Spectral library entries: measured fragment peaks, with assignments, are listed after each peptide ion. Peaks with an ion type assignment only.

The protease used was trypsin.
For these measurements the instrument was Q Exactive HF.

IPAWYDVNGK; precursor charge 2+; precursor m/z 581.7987
#1 129.102=53 [y1-H2O]
#2 130.086=28 [y1-NH3]
#3 136.075=50 [Imm-Y]
#4 141.102=86 [int. PA-CO]
#5 147.112=29 [y1]
#6 159.091=70 [Imm-W]
#7 169.097=87 [int. PA]
#8 183.149=34 [a2]
#9 204.133=27 [y2]
#10 211.144=39 [b2]
#11 258.122=15 [int. AW]
#12 282.180=16 [b3]
#13 301.150=15 [y3-NH3]
#14 318.177=55 [y3]
#15 355.176=35 [int. PAW]
#16 400.218=10 [y4-NH3]
#17 417.246=45 [y4]
#18 432.698=9 [y7-NH3^2+]
#19 465.176=16 [int. WYD]
#20 525.255=86 [y9^2+]
#21 532.272=44 [y5]
#22 633.264=24 [int. PAWYD]
#23 695.334=86 [y6]
#24 864.382=10 [y7-NH3]
#25 881.413=100 [y7]
#26 935.429=10 [y8-NH3]
#27 952.450=97 [y8]
#28 1049.502=31 [y9]
Est. probability: 0.99